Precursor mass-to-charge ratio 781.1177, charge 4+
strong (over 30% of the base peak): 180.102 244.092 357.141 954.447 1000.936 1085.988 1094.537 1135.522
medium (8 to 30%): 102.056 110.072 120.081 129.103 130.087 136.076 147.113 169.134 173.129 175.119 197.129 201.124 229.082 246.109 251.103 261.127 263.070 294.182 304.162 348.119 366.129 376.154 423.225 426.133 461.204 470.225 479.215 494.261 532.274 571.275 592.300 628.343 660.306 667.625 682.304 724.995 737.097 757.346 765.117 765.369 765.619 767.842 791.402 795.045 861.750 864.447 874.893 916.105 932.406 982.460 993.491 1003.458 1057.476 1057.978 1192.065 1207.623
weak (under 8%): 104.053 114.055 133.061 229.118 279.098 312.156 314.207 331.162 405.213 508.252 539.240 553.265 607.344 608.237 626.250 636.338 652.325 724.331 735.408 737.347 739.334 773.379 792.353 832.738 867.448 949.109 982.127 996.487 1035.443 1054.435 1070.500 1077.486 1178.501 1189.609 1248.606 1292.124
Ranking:
- IM(+15.99)DYSLLVGIHDVDRAEQEEMEVEER [99%]
Modified residues: oxidation on M2 | Elemental formula: C131H209N35O49S2 | Calculated monoisotopic mass: 3120.4380 Da | Share of listed intensity explained: 51% | Bond coverage: 20 of 25 | From protein: Phosphatidylinositol 5-phosphate 4-kinase type-2 beta (PIP4K2B, P78356) | Observed mass: 3120.442 Da | Order taken from the database: V13-D14, R15-E17, Q18-E19, V23-E24
Marked peaks: 102.056 is Imm-E, 104.053 is Imm-M, 110.072 is Imm-H, 136.076 is Imm-Y, 175.119 is y1, 197.129 is b2-CH4SO, 261.127 is b2, 304.162 is y2, 312.156 is b3-CH4SO, 314.207 is internal SLL, 331.162 is y5++, 348.119 is internal DYS-H2O, 366.129 is internal DYS, 376.154 is b3, 426.133 is internal M(+15.99)DY, 461.204 is y7++, 479.215 is internal DYSL, 532.274 is y4, 608.237 is b5-H2O, 626.250 is b5, 667.625 is y16+++, 724.331 is y18+++, 739.334 is b6, 757.346 is y19+++, 765.117 is precursor-CH4SO++++, 765.369 is precursor-CH4SO++++ iso1, 765.619 is precursor-CH4SO++++ iso2, 767.842 is y12++, 792.353 is y6, 795.045 is y20+++, 832.738 is y21+++, 861.750 is y22+++, 874.893 is y14++, 916.105 is y23+++, 932.406 is y15++, 954.447 is y24+++, 1000.936 is y16++, 1003.458 is y25+++, 1057.476 is y17++, 1057.978 is y17++ iso1, 1085.988 is y18++, 1135.522 is y19++, 1178.501 is y9, 1192.065 is y20++, 1248.606 is y21++, 1292.124 is y22++

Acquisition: This sample is of Homo sapiens origin. Recorded for this sample: material: bladder tissue; method: LC-MS/MS, Q Exactive HF. Enzymatic digestion was performed using trypsin. Fragmentation: HCD.